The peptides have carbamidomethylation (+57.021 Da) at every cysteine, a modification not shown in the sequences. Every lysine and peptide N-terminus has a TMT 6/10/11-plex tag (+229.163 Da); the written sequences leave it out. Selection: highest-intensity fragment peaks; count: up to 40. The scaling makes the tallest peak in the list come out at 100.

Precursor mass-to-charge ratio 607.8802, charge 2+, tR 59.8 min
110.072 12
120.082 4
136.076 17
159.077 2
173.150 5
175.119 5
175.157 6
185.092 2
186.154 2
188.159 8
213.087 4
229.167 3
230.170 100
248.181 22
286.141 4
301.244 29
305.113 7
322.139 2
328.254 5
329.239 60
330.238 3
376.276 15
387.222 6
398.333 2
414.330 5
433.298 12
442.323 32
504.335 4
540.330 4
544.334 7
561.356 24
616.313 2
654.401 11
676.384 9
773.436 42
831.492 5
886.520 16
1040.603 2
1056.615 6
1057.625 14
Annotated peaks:
185.09	int. PD-CO
213.09	int. PD
230.17	tag ion
301.24	a1
329.24	b1
376.28	y1
387.22	y5(2+)
414.33	a2
433.30	y2
442.32	b2
544.33	y3-NH3
561.36	y3
654.40	b4
676.38	y4
773.44	y5
886.52	y6
Plausible peptides:
  VLPDQGK	0.99
Mods: only the fixed ones
Chemical formula: C49[13C]8H97N11[15N]2O15
Calculated monoisotopic mass: 1213.7436 Da
Precursor error: +1.8 ppm
Matched intensity: 72%
Bond coverage: 6 of 6
Protein: Serpin domain-containing protein (SERPINA4, A0ABI7Y024)
Neutral mass: 1213.746 Da
Residues the ladder does not order: none

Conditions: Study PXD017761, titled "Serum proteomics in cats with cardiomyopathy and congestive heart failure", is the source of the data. The origin of the sample is Felis catus. Conditions of this sample: material: serum. Cleaved with trypsin. Data acquired on Q Exactive.